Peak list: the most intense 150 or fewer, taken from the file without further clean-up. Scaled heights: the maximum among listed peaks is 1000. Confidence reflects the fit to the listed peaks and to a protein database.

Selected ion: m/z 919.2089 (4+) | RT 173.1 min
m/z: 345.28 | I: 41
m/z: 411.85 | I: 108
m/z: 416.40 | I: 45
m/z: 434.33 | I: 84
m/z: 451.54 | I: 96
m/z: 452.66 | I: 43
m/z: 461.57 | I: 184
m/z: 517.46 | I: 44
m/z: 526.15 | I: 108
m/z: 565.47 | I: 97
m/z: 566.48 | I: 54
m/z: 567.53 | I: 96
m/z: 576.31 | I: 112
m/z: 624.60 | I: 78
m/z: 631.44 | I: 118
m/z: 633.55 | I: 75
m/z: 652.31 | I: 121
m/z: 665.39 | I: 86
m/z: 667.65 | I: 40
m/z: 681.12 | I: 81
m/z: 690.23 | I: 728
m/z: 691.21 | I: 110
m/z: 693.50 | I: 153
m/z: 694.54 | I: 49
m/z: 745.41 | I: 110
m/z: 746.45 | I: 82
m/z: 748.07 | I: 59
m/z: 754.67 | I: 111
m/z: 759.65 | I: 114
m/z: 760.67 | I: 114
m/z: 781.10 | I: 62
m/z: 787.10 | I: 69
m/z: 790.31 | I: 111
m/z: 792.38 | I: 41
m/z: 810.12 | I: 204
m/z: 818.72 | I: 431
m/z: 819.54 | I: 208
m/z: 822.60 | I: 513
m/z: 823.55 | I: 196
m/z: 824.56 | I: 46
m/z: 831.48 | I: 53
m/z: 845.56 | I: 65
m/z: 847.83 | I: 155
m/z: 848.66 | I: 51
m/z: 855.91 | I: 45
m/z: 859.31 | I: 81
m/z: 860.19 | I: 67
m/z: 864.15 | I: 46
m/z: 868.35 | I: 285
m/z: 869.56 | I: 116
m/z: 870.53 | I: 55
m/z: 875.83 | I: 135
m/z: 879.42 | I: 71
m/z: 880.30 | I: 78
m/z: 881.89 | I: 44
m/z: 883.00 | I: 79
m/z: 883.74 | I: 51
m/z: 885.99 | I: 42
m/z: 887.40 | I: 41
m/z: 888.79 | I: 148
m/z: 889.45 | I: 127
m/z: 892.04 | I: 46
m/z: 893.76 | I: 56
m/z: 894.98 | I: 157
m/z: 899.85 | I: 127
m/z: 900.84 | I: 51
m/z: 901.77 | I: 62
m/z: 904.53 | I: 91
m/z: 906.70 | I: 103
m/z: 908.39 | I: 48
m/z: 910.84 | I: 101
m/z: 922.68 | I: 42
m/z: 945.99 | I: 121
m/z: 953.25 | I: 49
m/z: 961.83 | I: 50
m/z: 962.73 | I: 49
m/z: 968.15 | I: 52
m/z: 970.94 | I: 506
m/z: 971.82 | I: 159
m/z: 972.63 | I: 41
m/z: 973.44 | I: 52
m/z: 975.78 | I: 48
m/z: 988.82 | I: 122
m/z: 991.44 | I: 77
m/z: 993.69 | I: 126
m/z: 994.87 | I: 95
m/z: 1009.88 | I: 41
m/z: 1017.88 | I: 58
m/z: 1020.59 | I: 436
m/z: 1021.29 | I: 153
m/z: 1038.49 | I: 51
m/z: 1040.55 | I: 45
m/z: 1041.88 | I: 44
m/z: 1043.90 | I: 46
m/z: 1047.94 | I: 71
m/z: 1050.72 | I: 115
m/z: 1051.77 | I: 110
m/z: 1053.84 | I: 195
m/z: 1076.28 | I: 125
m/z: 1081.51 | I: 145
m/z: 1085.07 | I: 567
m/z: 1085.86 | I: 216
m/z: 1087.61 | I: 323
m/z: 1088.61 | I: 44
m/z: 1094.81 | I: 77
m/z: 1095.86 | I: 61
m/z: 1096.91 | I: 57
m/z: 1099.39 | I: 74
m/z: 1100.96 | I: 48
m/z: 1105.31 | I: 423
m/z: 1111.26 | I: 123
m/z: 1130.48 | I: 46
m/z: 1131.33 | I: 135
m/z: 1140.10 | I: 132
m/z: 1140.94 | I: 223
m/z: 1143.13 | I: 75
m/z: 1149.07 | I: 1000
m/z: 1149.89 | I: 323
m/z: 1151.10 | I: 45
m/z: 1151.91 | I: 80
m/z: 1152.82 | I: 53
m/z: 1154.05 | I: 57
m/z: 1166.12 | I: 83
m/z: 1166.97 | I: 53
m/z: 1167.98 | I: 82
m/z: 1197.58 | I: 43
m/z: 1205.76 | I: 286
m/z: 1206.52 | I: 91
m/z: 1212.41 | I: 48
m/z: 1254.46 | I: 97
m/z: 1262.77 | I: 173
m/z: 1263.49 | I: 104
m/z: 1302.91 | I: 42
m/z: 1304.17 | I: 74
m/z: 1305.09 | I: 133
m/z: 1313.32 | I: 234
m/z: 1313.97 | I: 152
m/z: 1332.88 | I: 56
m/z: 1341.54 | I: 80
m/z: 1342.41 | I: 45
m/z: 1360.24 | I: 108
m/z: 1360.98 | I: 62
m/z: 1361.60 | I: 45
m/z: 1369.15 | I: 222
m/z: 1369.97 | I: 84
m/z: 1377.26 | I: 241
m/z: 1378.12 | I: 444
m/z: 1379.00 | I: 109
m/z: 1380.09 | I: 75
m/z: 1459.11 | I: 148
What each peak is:
y3: 345.28
y4: 416.40
y6: 631.44
y9: 993.69
y17(2+): 970.94
y20(2+): 1149.07
b1: 434.33
b3: 693.50
b4: 822.60
a3: 665.39
b2 or y15(3+): 565.47
b5-NH3 or y8-H2O: 904.53
b3 13C: 694.54
b4 13C: 823.55
y9 13C: 994.87
Leading candidate: [TMTpro]-EMQEVETNLQEVVFDYLHATAYQNTALGR
Confidence: firm, 99%
Modifications: a TMTpro tag on the N-terminus | Formula: C155[13C]7H250N40[15N]2O53S | Calculated mass: 3672.8055 Da | Intensity explained: 17% | Bond coverage: 9 of 28 | Protein match: Mitochondrial-processing peptidase subunit beta (PMPCB, O75439) | Organism: Homo sapiens | Measured neutral mass: 3672.806 Da | Residues whose order the peaks leave open: M2-Q3, V5-L9, Q10-V12, V13-T20, A21-Q23, N24-T25, L27-R29

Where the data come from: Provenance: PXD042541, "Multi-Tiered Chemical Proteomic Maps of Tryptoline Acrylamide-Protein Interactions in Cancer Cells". The sample was prepared from Homo sapiens. Conditions of this sample: strain: Ramos; material: cells. enzyme=trypsin. MS2 fragmentation method: CID. MS2 resolution: low (0.5 m/z tolerance).